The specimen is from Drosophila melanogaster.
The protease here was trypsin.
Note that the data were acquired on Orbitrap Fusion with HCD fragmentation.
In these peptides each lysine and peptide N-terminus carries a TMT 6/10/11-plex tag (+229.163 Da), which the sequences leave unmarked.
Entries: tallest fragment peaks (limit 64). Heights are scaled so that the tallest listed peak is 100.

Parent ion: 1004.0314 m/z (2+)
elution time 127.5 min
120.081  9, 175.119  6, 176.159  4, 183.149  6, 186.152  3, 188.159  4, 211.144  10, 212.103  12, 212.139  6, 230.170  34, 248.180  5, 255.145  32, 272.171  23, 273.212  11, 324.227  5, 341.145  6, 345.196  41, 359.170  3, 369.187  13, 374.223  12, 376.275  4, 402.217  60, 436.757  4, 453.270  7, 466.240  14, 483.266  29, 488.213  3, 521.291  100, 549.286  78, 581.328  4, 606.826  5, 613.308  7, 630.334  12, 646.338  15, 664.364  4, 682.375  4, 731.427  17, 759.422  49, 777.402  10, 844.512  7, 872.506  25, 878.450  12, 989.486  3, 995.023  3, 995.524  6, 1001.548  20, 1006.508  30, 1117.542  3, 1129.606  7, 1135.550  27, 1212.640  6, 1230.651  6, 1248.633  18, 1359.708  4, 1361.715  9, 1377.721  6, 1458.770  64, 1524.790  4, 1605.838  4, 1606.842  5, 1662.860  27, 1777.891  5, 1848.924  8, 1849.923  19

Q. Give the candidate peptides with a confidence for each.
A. DGFPLIEQTFFPNPR 99%

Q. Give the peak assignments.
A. 175.119 [y1]; 272.171 [y2]; 483.266 [y4]; 630.334 [y5]; 777.402 [y6]; 878.450 [y7]; 1006.508 [y8]; 1135.550 [y9]; 1248.633 [y10]; 1361.715 [y11]; 1458.770 [y12]; 1605.838 [y13]; 1662.860 [y14]; 345.196 [b1]; 402.217 [b2]; 549.286 [b3]; 646.338 [b4]; 759.422 [b5]; 872.506 [b6]; 1001.548 [b7]; 1129.606 [b8]; 1230.651 [b9]; 1377.721 [b10]; 1524.790 [b11]; 255.145 [y2-NH3]; 369.187 [y3-NH3]; 466.240 [y4-NH3]; 613.308 [y5-NH3]; 989.486 [y8-NH3]; 1117.542 [y9-H2O]; 1212.640 [b9-H2O]; 1359.708 [b10-H2O]; 374.223 [a2]; 521.291 [a3]; 731.427 [a5]; 844.512 [a6]; 995.023 [p-H2O^2]; 995.524 [p-NH3^2]; 183.149 [int(PL-CO)]; 211.144 [int(PL)]; 212.103 [int(PN)]; 324.227 [int(PLI)]; 359.170 [int(FPN)]; 453.270 [int(PLIE)]; 581.328 [int(PLIEQ)]; 682.375 [int(PLIEQT)]; 120.081 [immonium F]; 230.170 [cleaved tag]; 1606.842 [y13 13C]

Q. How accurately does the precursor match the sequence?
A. Calculation gives m/z 1004.0305, hence an error of +0.9 ppm.

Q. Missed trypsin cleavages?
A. None were missed.

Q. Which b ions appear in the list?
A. b1, b2, b3, b4, b5, b6, b7, b8, b9, b10 and b11.

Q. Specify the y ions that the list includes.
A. y1, y2, y4, y5, y6, y7, y8, y9, y10, y11, y12, y13 and y14.